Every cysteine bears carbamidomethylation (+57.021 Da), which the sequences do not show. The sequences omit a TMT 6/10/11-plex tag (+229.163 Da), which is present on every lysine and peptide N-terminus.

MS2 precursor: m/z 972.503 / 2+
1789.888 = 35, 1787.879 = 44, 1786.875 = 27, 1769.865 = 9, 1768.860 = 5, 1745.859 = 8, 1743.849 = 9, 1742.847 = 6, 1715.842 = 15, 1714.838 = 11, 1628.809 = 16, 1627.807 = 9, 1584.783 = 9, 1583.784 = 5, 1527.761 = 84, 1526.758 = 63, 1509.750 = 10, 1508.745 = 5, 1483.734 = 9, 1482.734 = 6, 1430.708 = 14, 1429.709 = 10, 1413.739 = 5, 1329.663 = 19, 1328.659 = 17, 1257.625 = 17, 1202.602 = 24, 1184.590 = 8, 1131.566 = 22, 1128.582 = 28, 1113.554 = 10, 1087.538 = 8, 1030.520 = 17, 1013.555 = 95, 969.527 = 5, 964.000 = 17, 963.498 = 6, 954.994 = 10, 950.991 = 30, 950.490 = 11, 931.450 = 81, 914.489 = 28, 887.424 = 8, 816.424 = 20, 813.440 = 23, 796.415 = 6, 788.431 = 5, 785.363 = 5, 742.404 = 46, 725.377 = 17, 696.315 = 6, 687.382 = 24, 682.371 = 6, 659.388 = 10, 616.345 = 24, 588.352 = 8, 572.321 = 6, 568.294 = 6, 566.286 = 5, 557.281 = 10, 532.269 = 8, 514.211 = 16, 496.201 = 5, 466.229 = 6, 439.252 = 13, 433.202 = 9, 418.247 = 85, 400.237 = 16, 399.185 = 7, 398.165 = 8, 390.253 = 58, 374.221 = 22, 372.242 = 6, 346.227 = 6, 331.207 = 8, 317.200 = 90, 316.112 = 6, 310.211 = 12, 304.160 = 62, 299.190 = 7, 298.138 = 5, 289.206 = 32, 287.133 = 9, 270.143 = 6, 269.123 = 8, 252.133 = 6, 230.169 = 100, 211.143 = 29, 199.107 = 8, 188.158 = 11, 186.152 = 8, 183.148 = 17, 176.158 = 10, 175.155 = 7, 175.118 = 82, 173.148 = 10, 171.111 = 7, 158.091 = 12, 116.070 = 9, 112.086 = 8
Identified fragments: 175.12 (y1 +R), 304.16 (y2 +E), 433.20 (y3 +E), 532.27 (y4 +V), 742.40 (y6 +PL), 813.44 (y7 +A), 914.49 (y8 +T), 1013.56 (y9 +V), 1128.58 (y10 +D), 1257.63 (y11 +E), 1328.66 (y12 +A), 1429.71 (y13 +T), 1526.76 (y14 +P), 1627.81 (y15 +T), 317.20 (b1 +S), 418.25 (b2 +T), 616.35 (b4 +PT), 687.38 (b5 +A), 816.42 (b6 +E), 931.45 (b7 +D), 1030.52 (b8 +V), 1131.57 (b9 +T), 1202.60 (b10 +A), 158.09 (y1-17), 287.13 (y2-17), 725.38 (y6-17), 796.42 (y7-17), 1508.75 (y14-18), 400.24 (b2-18), 1113.55 (b9-18), 1184.59 (b10-18), 289.21 (a1), 390.25 (a2), 588.35 (a4), 659.39 (a5), 788.43 (a6), 963.50 (precursor-18^2), 171.11 (int TP-28), 183.15 (int PL-28), 199.11 (int TP), 211.14 (int PL), 252.13 (int PTA-18), 270.14 (int PTA), 310.21 (int PLV), 316.11 (int AED), 399.19 (int PTAE), 439.25 (int PLVE), 514.21 (int PTAED), 568.29 (int PLVEE), 112.09 (Imm-R-17), 230.17 (whole tag), 1329.66 (y12 iso1), 1430.71 (y13 iso1), 1509.75 (y14-18 iso1), 1527.76 (y14 iso1), 1628.81 (y15 iso1)
Matches:
  STPTAEDVTAPLVEER, 0.99
PTMs: only the fixed ones | Molecular formula: C80[13C]4H139N20[15N]O31 | Share of listed intensity explained: 76% | Backbone bonds with an ion: 14 of 15 | Residues whose order the peaks leave open: P11-L12

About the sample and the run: Cleavage enzyme: trypsin. Fragmented by HCD.